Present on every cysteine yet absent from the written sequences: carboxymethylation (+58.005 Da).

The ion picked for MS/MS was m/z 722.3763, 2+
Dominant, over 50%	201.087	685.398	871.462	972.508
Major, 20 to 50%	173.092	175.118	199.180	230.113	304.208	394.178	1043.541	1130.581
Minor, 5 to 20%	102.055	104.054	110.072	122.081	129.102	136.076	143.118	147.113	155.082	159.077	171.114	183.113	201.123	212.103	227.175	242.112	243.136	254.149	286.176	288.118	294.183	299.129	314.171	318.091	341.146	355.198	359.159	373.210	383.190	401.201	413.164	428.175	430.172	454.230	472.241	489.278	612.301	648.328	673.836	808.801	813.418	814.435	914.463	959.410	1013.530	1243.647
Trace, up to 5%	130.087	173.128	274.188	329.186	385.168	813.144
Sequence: AELSATGEPVSQVR
Match confidence: 0.99
Next best: none found
Molecular formula: C60H102N18O23; Error: +1.1 ppm; Explained intensity: 64%; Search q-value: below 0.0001; Protein's organism: Callithrix jacchus; Neutral mass: 1442.738 Da
Identified fragments: 685.398 y6; 201.087 b2; 871.462 y8; 972.508 y9; 173.092 a2; 1130.581 y11; 230.113 internal ATG; 175.118 y1; 1043.541 y10; 814.435 y7; 314.171 b3; 201.123 internal LS; 102.055 imm E; 159.077 internal SA; 489.278 y4; 212.103 internal ATG-H2O; 383.190 b4-H2O; 454.230 b5-H2O; 183.113 internal LS-H2O; 401.201 b4; 286.176 a3; 288.118 internal TGE; 612.301 b7-H2O; 1243.647 y12; 472.241 b5; 373.210 a4; 274.188 y2; 385.168 internal TGEP; 173.128 internal LS-CO

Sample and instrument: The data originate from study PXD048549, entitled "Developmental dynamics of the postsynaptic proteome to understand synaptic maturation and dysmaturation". The study's record names Callithrix jacchus and Mus musculus. The protein sample was treated with trypsin for digestion. These are HCD spectra acquired on Q Exactive HF-X.